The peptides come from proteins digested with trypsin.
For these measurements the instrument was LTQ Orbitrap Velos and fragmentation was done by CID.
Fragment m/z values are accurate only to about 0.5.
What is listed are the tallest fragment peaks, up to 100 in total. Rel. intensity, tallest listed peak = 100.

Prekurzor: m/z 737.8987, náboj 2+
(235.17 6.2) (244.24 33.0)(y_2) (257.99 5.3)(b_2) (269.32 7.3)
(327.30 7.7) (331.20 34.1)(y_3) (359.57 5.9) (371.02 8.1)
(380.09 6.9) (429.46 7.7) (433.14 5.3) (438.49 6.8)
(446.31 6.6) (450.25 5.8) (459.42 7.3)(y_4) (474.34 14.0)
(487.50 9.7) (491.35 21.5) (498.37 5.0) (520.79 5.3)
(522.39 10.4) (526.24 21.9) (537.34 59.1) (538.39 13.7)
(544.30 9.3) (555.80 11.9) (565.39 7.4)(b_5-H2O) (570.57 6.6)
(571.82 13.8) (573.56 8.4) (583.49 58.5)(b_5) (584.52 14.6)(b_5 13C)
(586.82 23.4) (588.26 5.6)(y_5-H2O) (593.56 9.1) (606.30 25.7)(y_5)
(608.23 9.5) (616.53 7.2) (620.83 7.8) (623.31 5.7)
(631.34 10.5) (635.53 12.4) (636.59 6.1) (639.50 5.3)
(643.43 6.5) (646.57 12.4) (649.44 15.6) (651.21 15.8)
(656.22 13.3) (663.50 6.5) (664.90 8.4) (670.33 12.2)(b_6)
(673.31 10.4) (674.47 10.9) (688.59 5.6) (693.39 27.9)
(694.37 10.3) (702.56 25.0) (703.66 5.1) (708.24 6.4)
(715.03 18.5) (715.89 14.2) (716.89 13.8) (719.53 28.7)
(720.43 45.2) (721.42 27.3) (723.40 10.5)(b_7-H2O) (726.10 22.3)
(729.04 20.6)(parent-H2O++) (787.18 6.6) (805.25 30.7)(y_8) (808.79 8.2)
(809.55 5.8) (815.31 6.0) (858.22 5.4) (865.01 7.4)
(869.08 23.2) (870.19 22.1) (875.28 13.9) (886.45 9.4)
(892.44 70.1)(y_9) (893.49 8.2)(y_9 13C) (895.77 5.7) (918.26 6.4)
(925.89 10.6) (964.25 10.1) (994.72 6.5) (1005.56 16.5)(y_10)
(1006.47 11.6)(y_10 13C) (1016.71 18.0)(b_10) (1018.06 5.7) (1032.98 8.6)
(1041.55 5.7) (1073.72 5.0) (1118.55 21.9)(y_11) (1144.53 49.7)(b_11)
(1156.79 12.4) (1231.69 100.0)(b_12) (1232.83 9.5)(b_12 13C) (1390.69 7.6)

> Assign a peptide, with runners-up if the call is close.
KEVLLSAGAFQSPQ (confidence 0.99)

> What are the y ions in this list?
y2, y3, y4, y5, y8, y9, y10 and y11.

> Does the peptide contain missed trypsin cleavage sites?
1, namely after K1.

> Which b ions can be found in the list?
b2, b5, b6, b10, b11 and b12.

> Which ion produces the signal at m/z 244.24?
The annotation at m/z 244.24 is y_2, which stands for the last 2 residues (PQ), charge 1+.